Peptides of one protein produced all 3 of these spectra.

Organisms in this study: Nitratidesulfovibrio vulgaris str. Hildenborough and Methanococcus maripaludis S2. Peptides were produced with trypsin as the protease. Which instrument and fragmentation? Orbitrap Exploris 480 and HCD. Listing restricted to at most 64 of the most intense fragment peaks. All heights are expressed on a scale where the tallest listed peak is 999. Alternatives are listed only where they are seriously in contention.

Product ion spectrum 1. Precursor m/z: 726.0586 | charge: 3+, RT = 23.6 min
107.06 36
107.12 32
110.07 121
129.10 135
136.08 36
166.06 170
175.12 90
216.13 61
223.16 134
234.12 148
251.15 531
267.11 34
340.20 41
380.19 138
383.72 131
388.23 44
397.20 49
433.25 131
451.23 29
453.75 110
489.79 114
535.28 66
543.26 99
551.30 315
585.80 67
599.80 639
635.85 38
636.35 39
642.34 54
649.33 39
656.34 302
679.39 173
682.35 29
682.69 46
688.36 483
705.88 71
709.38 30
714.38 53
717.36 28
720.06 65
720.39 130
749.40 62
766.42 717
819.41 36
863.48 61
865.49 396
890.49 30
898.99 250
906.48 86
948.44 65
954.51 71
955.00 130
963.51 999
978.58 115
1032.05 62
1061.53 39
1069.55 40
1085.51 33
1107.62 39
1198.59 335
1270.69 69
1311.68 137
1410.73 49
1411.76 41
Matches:
  LHEALRADYEIVSKYNVR, 99%
Fragment assignments: {"y1+": 175.12, "y3+": 388.23, "y4+": 551.30, "y5+": 679.39, "y5++": 340.20, "y6+": 766.42, "y6++": 383.72, "y7+": 865.49, "y7++": 433.25, "y8+": 978.58, "y8++": 489.79, "y9+": 1107.62, "y10+": 1270.69, "y10++": 635.85, "y14++": 863.48, "y15++": 898.99, "y16++": 963.51, "y17++": 1032.05, "y17+++": 688.36, "b2+": 251.15, "b3+": 380.19, "b4+": 451.23, "b8+": 906.48, "b8++": 453.75, "b9+": 1069.55, "b9++": 535.28, "b10+": 1198.59, "b10++": 599.80, "b11+": 1311.68, "b11++": 656.34, "b12+": 1410.73, "b12++": 705.88, "y16-H2O++": 954.51, "y16-NH3++": 955.00, "a2+": 223.16, "prec-H2O+++": 720.06, "prec-NH3+++": 720.39, "int. SK": 216.13, "int. HE": 267.11, "immonium H": 110.07, "immonium Y": 136.08, "y10++ isotope": 636.35}

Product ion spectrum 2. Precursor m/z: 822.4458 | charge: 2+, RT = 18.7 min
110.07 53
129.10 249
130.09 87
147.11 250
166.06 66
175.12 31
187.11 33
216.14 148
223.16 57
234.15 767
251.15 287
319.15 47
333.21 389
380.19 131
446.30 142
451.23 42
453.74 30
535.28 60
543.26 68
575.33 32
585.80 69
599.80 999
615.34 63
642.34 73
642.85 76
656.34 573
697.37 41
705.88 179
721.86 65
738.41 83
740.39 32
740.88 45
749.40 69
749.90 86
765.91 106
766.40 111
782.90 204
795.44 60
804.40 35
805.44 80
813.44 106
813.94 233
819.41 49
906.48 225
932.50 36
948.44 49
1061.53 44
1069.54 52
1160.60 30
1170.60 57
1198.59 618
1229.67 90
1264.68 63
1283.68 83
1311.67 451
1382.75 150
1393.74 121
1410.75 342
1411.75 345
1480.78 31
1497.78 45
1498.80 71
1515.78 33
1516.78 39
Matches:
  LHEALRADYEIVSK, 99%
Fragment assignments: {"y1+": 147.11, "y2+": 234.15, "y3+": 333.21, "y4+": 446.30, "y6+": 738.41, "y12+": 1393.74, "y12++": 697.37, "y13++": 765.91, "b2+": 251.15, "b3+": 380.19, "b4+": 451.23, "b8+": 906.48, "b8++": 453.74, "b9+": 1069.54, "b9++": 535.28, "b10+": 1198.59, "b10++": 599.80, "b11+": 1311.67, "b11++": 656.34, "b12+": 1410.75, "b12++": 705.88, "b13+": 1497.78, "b13++": 749.40, "y1-H2O+": 129.10, "y1-NH3+": 130.09, "y2-H2O+": 216.14, "b13-H2O++": 740.39, "b13-NH3++": 740.88, "a2+": 223.16, "a10+": 1170.60, "a11+": 1283.68, "a12+": 1382.75, "prec-H2O++": 813.44, "int. VS": 187.11, "immonium H": 110.07, "b13++ isotope": 749.90, "y13++ isotope": 766.40, "b12+ isotope": 1411.75, "b13+ isotope": 1498.80}

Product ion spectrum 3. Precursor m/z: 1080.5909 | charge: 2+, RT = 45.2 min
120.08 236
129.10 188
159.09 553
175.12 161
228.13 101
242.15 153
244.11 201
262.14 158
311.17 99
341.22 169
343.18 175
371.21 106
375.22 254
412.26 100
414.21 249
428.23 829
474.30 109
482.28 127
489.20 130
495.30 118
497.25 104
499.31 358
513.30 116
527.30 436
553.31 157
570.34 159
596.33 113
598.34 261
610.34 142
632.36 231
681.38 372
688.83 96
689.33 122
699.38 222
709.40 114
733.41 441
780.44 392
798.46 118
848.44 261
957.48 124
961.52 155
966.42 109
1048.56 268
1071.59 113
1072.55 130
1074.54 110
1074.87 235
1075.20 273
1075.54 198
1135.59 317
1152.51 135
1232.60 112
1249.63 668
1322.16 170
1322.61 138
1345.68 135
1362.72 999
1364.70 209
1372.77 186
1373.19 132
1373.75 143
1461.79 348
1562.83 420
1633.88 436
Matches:
  ALWGVATVINSSLDTGTVLDK, 99%
Fragment assignments: {"y2+": 262.14, "y3+": 375.22, "y4+": 474.30, "y6+": 632.36, "y7+": 733.41, "y8+": 848.44, "y9+": 961.52, "y10+": 1048.56, "y11+": 1135.59, "y12+": 1249.63, "y13+": 1362.72, "y14+": 1461.79, "y15+": 1562.83, "y16+": 1633.88, "b3+": 371.21, "b4+": 428.23, "b5+": 527.30, "b6+": 598.34, "b7+": 699.38, "b8+": 798.46, "y1-H2O+": 129.10, "y12-NH3+": 1232.60, "y13-NH3+": 1345.68, "b7-H2O+": 681.38, "b8-H2O+": 780.44, "a5+": 499.31, "a6+": 570.34, "prec-H2O++": 1071.59, "int. IN": 228.13, "int. WG": 244.11, "int. WGV": 343.18, "int. WGVA": 414.21, "immonium W": 159.09}

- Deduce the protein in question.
  GAF domain protein (DVU_0566, Q72EL2, Nitratidesulfovibrio vulgaris).

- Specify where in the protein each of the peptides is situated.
  ALWGVATVINSSLDTGTVLDK (9-29), LHEALRADYEIVSK (164-177), LHEALRADYEIVSKYNVR (164-181).

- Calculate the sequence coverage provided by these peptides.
  Residues covered: 39; residues in the protein: 185; coverage: 21%.